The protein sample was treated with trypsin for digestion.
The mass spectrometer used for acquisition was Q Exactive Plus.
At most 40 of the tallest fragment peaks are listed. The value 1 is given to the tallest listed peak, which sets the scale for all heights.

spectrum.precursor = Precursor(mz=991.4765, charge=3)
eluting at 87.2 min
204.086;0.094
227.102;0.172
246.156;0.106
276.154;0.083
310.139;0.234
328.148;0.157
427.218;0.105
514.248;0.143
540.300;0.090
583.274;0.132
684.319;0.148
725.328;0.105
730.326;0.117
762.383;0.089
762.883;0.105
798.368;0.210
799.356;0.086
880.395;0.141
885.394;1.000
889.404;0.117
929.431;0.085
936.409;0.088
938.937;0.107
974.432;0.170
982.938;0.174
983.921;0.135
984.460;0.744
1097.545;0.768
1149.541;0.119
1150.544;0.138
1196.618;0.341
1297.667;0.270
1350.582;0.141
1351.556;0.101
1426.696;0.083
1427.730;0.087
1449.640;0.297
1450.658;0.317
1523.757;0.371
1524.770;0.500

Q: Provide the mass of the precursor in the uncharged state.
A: Neutral mass = 3 × (m/z − 1.00728) = 2971.408 Da.

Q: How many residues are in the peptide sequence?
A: Peptide length = 27 residues.

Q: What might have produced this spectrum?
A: VPSTESEKYQGNEPETVLVSNTGSYEK
Confidence: almost certain, 99%

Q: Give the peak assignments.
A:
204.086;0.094 ?
227.102;0.172 internal-EP
246.156;0.106 ?
276.154;0.083 y2
310.139;0.234 internal-PET-H2O
328.148;0.157 internal-PET
427.218;0.105 internal-PETV
514.248;0.143 b5
540.300;0.090 internal-PETVL
583.274;0.132 y5
684.319;0.148 y6
725.328;0.105 b13++
730.326;0.117 b7
762.383;0.089 y14++
762.883;0.105 y14++ isotope
798.368;0.210 y7
799.356;0.086 ?
880.395;0.141 b16-NH3++
885.394;1.000 y8
889.404;0.117 ?
929.431;0.085 b17-H2O++
936.409;0.088 ?
938.937;0.107 ?
974.432;0.170 ?
982.938;0.174 ?
983.921;0.135 ?
984.460;0.744 y9
1097.545;0.768 y10
1149.541;0.119 b10
1150.544;0.138 b10 isotope
1196.618;0.341 y11
1297.667;0.270 y12
1350.582;0.141 ?
1351.556;0.101 ?
1426.696;0.083 y13
1427.730;0.087 ?
1449.640;0.297 b13
1450.658;0.317 ?
1523.757;0.371 y14
1524.770;0.500 y14 isotope

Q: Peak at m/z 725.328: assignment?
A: Ion: b13++. m/z: 725.328. Corresponds to the first 13 residues (VPSTESEKYQGNE), charge 2+.

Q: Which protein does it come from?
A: Similarity to heat shock protein (Q9FND5), residues 758 to 784; the same sequence is also encoded elsewhere (other genes: 4).

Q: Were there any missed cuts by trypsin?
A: 1 left uncut: after K8.